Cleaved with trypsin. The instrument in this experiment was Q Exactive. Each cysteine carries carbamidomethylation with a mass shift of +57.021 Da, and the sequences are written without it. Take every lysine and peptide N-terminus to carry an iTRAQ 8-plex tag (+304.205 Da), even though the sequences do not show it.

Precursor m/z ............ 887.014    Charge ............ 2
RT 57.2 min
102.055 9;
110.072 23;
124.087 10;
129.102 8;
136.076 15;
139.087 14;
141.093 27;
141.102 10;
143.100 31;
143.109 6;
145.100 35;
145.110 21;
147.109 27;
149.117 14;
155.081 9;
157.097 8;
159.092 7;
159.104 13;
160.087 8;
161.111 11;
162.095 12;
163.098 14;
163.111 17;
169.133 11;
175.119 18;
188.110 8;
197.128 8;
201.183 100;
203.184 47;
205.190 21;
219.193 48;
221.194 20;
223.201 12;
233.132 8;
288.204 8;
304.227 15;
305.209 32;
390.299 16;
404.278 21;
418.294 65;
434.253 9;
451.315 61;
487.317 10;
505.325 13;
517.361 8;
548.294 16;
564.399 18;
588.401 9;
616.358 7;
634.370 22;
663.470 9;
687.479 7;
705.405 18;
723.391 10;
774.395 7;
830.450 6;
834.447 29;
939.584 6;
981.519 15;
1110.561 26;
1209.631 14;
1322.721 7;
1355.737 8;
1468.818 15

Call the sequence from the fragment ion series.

The precursor m/z of 887.014 at charge 2+ translates to a neutral mass of 1772.013 Da.

The y-ion series, read from the C-terminus, with a start of 19.018 (water plus a proton):
y1 451.315: +432.297 = K(+304.21)
y2 564.399: +113.084 = L/I
y3 663.470: +99.071 = V
y5 939.584: +276.114 = maybe E + F; order not shown
y(n) 1355.737: +416.153 = a stretch of undetermined residues
Subtracting the last y ion from MH+: 417.28 = L/I with the terminal +304.21

b ladder from the N-terminus, baseline proton = 1.007:
b1 418.294: +417.287 = L/I with the terminal +304.21
b2 505.325: +87.031 = S
b3 634.370: +129.045 = E
b4 705.405: +71.035 = A
b5 834.447: +129.042 = E
b6 981.519: +147.072 = F
b7 1110.561: +129.042 = E
b8 1209.631: +99.070 = V
b9 1322.721: +113.090 = L/I
Subtract the last b ion from the whole peptide (MH+, less water): 432.29 = K(+304.21)

Spectrum assigned to LSEAEFEVLK (calc. 1772.018 Da). Telling L from I takes more than these masses.

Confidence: 99%
Marked peaks: {"451.315": "y1", "564.399": "y2", "663.470": "y3", "939.584": "y5", "1355.737": "y9", "418.294": "b1", "505.325": "b2", "634.370": "b3", "705.405": "b4", "834.447": "b5", "981.519": "b6", "1110.561": "b7", "1209.631": "b8", "1322.721": "b9", "487.317": "b2-18", "616.358": "b3-18", "390.299": "a1", "102.055": "E immonium", "305.209": "cleaved tag"}